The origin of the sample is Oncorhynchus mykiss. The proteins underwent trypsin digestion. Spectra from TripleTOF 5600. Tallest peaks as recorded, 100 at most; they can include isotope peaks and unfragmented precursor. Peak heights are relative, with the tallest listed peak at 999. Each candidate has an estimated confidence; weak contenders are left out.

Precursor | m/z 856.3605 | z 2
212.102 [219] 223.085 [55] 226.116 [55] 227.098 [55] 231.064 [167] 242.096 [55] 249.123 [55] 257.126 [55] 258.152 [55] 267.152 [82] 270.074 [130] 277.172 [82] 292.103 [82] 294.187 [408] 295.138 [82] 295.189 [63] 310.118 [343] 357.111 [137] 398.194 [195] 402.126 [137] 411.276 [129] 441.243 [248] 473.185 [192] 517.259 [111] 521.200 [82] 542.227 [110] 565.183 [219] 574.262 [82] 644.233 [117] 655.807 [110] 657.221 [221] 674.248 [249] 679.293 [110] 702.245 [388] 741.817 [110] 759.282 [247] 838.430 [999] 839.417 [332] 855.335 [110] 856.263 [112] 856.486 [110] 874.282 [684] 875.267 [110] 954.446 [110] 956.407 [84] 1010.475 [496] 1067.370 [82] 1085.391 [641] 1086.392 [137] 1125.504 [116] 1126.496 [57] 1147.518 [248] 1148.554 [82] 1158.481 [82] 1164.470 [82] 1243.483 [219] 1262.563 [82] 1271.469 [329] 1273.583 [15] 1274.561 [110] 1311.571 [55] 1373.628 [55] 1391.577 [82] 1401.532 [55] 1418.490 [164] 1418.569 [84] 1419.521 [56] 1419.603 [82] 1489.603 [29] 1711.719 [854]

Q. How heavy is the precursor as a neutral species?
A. The neutral mass is 1710.706 Da, from (m/z − 1.00728) × 2.

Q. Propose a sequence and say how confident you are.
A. DDGNYHGDPNWFFK
P(correct): 0.99

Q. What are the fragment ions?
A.
PN internal 212.102
b2 231.064
b3-H2O 270.074
y2 294.187
y2 M+1 295.189
b4 402.126
y3 441.243
b5 565.183
y9^2+ 574.262
y10^2+ 655.807
a6 674.248
b6 702.245
b7 759.282
y6 838.430
b8 874.282
y8 1010.475
b10-H2O 1067.370
b10 1085.391
b10 M+1 1086.392
y9 1147.518
a11 1243.483
b11 1271.469
b12-NH3 1401.532
p 1711.719

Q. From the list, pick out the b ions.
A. b2, b4, b5, b6, b7, b8, b10 and b11.

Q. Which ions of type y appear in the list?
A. y2, y3, y6, y8, y9 and y10.

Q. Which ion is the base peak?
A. mz=838.430; ion=y6; description=the last 6 residues (PNWFFK), charge 1+